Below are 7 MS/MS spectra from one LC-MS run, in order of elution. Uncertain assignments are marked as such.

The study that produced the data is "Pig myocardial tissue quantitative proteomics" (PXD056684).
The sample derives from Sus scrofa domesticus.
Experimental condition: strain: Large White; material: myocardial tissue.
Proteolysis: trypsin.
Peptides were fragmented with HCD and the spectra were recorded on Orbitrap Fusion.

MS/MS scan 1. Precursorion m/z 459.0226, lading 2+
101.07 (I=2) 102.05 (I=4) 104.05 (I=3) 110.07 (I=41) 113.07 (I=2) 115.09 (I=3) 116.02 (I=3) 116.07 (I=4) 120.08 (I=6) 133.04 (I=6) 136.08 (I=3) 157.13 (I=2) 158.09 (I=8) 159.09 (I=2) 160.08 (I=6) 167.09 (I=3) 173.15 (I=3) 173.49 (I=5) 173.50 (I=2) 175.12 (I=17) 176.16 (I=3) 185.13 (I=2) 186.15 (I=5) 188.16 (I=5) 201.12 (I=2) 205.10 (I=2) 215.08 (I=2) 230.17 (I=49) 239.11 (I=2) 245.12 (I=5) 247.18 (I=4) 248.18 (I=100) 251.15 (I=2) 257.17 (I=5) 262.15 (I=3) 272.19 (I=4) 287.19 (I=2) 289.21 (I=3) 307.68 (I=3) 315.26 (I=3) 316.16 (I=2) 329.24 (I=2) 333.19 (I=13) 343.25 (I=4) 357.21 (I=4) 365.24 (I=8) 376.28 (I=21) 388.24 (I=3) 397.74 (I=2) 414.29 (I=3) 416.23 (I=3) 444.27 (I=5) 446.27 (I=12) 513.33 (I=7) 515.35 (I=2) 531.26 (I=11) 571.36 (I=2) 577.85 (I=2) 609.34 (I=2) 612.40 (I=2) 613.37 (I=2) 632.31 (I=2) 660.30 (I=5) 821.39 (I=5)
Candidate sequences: not identified

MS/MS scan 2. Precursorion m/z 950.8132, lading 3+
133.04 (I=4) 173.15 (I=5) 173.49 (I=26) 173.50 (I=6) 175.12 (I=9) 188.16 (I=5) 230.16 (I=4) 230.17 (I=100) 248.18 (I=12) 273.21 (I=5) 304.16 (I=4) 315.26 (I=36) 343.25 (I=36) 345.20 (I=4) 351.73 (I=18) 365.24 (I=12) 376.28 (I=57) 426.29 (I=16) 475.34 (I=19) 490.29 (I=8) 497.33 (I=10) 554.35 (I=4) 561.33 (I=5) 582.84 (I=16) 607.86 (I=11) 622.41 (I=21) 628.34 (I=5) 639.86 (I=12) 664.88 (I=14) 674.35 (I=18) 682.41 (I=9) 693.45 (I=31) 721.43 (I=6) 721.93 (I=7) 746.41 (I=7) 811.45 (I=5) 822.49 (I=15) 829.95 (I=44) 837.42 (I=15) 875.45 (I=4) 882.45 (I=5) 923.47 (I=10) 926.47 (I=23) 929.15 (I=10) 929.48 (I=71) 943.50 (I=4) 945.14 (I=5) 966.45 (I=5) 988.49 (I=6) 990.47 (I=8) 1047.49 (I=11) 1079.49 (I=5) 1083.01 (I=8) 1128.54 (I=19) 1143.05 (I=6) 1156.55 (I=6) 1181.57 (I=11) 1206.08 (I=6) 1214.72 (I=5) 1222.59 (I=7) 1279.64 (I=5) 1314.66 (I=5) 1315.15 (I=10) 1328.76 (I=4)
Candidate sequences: not identified

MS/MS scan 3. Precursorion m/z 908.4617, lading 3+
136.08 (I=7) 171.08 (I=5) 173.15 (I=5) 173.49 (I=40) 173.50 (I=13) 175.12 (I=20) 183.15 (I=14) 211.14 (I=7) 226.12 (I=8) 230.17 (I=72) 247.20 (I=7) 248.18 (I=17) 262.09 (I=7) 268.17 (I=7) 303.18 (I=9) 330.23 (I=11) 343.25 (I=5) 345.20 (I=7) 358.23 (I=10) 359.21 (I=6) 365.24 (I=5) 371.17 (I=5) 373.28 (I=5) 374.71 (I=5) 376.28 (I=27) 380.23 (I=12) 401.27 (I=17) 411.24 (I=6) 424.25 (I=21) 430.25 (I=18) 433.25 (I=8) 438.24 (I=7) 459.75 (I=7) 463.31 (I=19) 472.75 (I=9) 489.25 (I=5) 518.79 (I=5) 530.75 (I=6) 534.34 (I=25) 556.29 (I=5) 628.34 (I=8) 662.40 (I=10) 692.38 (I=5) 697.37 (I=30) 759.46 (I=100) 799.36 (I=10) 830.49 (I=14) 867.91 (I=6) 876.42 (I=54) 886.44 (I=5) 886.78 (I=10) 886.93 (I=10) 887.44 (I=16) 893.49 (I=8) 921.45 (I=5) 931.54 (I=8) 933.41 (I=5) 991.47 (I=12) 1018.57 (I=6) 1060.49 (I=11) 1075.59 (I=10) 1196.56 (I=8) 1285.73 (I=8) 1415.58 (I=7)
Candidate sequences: not identified

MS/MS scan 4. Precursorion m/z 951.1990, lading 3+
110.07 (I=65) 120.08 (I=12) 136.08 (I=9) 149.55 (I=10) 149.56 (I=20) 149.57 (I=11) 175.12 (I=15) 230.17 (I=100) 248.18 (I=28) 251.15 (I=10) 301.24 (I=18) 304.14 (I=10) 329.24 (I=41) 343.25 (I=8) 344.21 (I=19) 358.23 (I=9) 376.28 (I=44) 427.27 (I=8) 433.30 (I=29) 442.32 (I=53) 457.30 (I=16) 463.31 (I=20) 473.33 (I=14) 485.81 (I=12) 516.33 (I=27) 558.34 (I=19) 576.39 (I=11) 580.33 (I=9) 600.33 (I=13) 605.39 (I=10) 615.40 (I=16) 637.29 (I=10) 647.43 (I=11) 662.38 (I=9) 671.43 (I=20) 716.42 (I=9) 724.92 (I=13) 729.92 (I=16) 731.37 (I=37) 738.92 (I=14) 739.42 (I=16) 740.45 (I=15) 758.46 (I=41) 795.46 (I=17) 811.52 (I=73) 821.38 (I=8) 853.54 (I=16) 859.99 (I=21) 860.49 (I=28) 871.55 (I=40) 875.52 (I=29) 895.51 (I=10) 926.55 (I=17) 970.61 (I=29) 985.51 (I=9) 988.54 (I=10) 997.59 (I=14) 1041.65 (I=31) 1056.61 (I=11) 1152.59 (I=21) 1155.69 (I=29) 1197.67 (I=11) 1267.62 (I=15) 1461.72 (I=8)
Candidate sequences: unknown
Seems to contain ions of: (+229.16)-NITLSLVANPSHLEAADPVVM(+15.99)GK(+229.16)/3 at m/z 950.86, with y1 376.28, y2 433.30, b2 457.30, b3 558.34, y3 580.33, b4 671.43, b5 758.46, b6 871.55, y6 875.52, b7 970.61, b8 1041.65, b9 1155.69

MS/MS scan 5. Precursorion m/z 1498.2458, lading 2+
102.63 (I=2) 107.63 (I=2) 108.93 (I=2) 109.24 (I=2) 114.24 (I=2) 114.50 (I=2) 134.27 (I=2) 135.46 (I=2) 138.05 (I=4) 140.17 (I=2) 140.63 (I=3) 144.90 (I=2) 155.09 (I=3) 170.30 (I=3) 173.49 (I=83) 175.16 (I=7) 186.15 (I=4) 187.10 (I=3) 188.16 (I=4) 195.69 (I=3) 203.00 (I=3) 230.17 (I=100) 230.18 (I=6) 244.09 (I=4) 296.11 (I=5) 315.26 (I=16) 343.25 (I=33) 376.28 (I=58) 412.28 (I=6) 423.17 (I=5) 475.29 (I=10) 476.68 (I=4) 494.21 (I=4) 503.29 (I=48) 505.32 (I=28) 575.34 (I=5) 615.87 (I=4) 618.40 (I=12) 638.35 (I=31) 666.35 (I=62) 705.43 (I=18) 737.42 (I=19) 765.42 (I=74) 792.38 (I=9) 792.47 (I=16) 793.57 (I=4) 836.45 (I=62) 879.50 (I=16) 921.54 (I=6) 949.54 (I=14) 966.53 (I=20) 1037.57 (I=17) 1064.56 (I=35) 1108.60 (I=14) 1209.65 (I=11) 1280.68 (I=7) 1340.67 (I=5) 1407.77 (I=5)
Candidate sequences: no reliable match

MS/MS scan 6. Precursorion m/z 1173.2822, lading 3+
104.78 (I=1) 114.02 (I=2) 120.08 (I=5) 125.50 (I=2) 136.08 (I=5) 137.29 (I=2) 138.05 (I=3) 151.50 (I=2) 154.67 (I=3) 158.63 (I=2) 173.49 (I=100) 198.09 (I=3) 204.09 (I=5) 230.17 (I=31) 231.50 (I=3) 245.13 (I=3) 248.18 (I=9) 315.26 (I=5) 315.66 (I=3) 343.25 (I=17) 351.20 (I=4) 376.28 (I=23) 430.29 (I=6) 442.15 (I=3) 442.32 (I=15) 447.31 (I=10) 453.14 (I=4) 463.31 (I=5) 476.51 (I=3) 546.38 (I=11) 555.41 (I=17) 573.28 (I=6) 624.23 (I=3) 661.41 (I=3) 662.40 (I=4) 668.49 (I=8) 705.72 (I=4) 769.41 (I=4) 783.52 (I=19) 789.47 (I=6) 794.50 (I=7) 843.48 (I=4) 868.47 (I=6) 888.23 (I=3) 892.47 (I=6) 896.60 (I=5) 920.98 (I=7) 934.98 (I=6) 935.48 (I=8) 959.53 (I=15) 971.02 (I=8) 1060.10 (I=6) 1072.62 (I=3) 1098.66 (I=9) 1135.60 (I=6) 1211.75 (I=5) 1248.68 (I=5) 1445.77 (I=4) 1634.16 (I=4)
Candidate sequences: no confident match
Seems to contain ions of: (+229.16)-LVLLDLSDISC(+57.02)VQDVAK(+229.16)/2 at m/z 1173.67, with y1 376.28, b2 442.32, y2 447.31, y3 546.38, b3 555.41, y4 661.41, b4 668.49, b5 783.52, y5 789.47, b6 896.60, b8 1098.66, y8 1135.60, b9 1211.75, y9 1248.68

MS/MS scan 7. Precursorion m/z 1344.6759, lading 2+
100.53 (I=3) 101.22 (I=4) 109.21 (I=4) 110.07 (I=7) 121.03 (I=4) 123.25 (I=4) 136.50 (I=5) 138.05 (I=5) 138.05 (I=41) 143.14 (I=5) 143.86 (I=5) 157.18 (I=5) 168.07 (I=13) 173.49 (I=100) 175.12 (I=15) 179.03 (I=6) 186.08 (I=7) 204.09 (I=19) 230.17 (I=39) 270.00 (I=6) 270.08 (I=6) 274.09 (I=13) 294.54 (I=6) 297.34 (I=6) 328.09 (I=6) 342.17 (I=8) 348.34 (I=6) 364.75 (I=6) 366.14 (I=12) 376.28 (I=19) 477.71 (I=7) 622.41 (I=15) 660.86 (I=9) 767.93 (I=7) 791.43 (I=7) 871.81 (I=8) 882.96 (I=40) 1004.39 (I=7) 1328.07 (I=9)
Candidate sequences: unassigned